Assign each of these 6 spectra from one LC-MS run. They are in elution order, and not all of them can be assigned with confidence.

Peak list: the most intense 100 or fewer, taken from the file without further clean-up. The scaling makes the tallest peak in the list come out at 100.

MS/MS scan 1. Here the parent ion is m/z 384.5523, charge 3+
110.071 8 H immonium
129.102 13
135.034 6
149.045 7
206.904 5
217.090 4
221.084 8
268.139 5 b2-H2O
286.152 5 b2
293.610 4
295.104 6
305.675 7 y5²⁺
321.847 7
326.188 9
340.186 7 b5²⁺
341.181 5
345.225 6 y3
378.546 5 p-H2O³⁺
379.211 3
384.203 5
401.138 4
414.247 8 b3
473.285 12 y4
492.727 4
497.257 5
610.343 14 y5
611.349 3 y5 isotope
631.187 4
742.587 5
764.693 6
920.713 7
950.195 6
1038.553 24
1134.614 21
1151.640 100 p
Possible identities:
1. REKQHQRGL 98%
Modifications: none | Elemental formula: C47H82N20O14 | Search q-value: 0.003

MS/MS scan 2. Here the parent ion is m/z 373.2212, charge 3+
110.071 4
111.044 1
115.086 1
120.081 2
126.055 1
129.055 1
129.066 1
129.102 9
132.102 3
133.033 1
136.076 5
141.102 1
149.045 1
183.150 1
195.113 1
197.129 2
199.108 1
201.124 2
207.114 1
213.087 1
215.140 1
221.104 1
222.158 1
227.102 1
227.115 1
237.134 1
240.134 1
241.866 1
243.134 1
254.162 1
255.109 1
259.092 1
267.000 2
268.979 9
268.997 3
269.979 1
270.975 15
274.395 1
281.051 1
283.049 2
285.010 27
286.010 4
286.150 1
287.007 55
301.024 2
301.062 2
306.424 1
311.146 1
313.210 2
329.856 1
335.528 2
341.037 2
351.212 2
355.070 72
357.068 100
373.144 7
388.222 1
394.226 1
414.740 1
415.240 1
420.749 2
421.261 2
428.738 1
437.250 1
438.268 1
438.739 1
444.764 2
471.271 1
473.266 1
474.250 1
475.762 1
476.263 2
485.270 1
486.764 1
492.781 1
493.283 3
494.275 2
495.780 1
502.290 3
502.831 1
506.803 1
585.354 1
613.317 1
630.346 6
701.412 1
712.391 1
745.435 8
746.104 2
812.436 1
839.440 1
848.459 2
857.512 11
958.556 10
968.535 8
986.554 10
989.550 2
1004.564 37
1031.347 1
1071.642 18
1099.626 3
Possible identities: no confident match

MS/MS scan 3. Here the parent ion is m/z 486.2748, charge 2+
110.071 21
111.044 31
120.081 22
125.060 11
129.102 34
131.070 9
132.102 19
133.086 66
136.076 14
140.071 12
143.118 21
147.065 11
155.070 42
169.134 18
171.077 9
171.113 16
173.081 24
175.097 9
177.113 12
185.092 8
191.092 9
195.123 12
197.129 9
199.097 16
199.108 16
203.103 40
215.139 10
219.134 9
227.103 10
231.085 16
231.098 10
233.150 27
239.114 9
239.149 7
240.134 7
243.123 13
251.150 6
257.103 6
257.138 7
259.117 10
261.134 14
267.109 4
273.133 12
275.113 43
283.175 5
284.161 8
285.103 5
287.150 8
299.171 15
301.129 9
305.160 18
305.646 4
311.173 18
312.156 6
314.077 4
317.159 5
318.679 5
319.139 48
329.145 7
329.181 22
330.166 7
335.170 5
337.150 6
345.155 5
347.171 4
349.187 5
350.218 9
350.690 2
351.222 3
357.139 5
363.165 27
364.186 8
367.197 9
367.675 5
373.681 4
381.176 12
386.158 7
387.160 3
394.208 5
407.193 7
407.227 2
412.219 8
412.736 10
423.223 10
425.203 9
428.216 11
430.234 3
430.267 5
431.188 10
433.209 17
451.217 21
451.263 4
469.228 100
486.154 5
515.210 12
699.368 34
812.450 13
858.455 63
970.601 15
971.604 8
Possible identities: none found

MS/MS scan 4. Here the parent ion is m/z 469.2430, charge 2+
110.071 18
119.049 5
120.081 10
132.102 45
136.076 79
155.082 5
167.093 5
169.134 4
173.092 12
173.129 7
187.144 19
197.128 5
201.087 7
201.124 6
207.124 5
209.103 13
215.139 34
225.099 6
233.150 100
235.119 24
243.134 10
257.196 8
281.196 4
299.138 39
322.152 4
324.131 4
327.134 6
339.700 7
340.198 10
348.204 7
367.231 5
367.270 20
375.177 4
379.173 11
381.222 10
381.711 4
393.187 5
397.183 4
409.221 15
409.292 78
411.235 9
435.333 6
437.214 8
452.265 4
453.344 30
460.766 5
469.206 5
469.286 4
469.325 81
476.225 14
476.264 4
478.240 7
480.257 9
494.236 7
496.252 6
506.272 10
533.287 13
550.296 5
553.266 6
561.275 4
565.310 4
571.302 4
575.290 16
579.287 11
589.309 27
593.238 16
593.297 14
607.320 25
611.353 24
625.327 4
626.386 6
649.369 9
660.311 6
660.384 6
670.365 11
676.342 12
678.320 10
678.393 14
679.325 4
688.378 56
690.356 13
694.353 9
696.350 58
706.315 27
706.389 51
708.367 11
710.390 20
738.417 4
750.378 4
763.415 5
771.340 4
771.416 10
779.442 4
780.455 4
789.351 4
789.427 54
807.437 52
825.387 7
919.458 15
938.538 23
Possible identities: no peptide assigned

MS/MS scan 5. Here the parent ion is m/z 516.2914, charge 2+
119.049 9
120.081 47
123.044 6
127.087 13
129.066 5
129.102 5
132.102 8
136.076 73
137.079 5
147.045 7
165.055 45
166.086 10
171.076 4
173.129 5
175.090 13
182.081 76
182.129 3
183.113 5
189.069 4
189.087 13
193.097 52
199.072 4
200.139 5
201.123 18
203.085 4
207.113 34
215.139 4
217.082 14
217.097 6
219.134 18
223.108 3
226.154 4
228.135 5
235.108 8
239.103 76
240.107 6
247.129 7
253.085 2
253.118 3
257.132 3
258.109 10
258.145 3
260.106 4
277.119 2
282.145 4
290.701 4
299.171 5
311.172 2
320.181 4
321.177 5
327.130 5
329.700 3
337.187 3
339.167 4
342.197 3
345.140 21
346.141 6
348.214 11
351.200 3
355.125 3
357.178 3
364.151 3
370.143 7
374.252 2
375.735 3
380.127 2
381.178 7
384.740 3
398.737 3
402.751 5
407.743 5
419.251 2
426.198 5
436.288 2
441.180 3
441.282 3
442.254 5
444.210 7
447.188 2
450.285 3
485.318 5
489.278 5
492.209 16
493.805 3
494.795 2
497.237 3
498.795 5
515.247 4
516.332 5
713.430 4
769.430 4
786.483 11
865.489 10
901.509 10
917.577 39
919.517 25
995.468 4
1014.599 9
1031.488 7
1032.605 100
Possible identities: not identified

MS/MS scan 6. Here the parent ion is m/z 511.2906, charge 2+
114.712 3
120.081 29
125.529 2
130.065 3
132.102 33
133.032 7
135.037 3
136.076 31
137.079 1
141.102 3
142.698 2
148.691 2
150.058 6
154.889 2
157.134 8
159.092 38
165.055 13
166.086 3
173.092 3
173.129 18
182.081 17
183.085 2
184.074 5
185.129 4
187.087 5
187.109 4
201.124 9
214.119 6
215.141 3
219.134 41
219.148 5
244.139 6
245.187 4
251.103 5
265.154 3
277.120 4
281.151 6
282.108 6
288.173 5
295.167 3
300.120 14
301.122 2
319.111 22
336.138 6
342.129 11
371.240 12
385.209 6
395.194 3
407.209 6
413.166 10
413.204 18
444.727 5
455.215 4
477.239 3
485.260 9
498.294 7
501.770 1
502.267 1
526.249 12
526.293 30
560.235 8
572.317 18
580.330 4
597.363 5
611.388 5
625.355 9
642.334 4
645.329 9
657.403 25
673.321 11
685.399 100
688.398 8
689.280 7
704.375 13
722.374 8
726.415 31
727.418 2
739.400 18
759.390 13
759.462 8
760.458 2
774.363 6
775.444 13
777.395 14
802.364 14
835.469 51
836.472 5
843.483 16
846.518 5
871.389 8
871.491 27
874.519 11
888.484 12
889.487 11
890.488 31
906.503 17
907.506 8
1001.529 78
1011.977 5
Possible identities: unidentified
Part of the spectrum fits: PSDLLVNVY, 2+, precursor 510.27. Ions: 182.081: y1, 281.151: y2, 300.120: b3, 395.194: y3, 413.204: b4, 625.355: b6, 739.400: b7

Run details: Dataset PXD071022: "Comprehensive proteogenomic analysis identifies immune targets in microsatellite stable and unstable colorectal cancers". The sample material stems from Homo sapiens. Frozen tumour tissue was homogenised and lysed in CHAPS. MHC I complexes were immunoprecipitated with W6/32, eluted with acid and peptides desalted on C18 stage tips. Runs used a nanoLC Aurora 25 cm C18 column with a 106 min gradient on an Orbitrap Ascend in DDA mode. Recorded for this sample: material: primary tumor tissue (large intestine); clinical group: colorectal adenocarcinoma; extract: HLA class I peptides (W6/32 immunoprecipitation). Which protease was used? None; the peptides were measured undigested. Acquisition was done on Orbitrap Ascend.